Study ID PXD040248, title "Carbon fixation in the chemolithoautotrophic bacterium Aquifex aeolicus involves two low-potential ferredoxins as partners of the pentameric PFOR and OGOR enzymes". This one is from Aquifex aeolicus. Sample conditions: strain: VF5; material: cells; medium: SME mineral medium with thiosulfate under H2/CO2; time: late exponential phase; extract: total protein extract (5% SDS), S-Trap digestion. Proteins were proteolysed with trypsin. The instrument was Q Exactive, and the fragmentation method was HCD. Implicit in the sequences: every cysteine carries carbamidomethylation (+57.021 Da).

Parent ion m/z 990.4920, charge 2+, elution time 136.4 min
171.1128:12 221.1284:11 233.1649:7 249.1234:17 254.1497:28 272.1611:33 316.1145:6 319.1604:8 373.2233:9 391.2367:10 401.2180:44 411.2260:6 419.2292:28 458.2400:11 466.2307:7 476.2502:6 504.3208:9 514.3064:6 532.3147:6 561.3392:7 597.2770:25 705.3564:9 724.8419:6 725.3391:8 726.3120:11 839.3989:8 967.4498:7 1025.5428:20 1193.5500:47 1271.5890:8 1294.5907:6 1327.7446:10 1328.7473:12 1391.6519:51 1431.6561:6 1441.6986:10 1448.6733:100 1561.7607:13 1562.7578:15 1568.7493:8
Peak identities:
b2 171.1128
internal TF-CO 221.1284
internal TF 249.1234
b3-H2O 254.1497
b3 272.1611
y3 319.1604
a4 391.2367
b4-H2O 401.2180
b4 419.2292
y4 466.2307
a5 504.3208
b5-H2O 514.3064
b5 532.3147
y5 597.2770
y13++ 724.8419
y13++ isotope 725.3391
y6 726.3120
y7 839.3989
y8 967.4498
y10 1193.5500
y11 1294.5907
y12 1391.6519
y13-NH3 1431.6561
y13 1448.6733
y14 1561.7607
y14 isotope 1562.7578
Sequence: GITFIGPTPEQIEMFGDK, almost certain, 99%
PTMs: none
Elemental formula: C90H138N20O28S
Mass error: -0.8 ppm
Bond coverage: 13 of 17
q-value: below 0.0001
From protein: Biotin carboxylase (accC2, O67449)
Protein positions: 98-115
Taxon: Aquifex aeolicus
Order taken from the database: G1-I2, P9-E10, G16-K18